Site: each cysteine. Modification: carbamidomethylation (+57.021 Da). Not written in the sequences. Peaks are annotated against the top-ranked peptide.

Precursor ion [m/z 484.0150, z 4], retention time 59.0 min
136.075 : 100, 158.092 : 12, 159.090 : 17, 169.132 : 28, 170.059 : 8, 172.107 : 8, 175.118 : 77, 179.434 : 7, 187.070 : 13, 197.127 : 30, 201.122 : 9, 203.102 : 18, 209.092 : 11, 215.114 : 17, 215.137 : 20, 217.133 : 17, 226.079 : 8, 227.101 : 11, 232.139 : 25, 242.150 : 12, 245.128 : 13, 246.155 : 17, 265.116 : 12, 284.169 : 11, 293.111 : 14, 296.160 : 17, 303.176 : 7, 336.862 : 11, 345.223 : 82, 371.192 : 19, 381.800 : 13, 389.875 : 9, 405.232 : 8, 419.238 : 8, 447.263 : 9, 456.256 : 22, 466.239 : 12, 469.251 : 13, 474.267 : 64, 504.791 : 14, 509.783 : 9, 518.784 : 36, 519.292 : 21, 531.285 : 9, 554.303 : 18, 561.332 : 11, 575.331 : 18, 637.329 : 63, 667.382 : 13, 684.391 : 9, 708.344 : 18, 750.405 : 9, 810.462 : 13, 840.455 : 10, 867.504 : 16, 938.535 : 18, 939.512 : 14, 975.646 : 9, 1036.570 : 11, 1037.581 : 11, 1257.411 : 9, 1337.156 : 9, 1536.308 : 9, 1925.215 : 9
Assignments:
  175.118 y1 +R
  232.139 y2 +G
  345.223 y3 +I
  474.267 y4 +E
  637.329 y5 +Y
  750.405 y6 +I
  245.128 b2 +FP
  158.092 y1-17
  215.114 y2-17
  456.256 y4-18
  840.455 b7-18
  217.133 a2
  169.132 int. PV-28
  197.127 int. PV
  209.092 int. PE-18
  227.101 int. PE
  265.116 int. YE-28
  293.111 int. YE
  136.075 imm(Y)
Call: FPEDKIKEPVIYEIGR
Reliability: probable, 90%
Mods: none
Molecular formula: C90H141N21O26
Calculated mass: 1932.0357 Da
Error: -2.5 ppm
Explained intensity: 52%
Cleavages seen: 7 of 15
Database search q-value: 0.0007
Protein match: NIL domain-containing protein (NITMOv2_2401, A0A0K2GCX8)
Protein positions: 10-25
Taxon: Nitrospira moscoviensis
Order taken from the database: F1-P2, E3-V10

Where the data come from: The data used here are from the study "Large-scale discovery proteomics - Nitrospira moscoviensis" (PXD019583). Taxonomy: Nitrospira moscoviensis. enzyme=trypsin. Spectra from Q Exactive.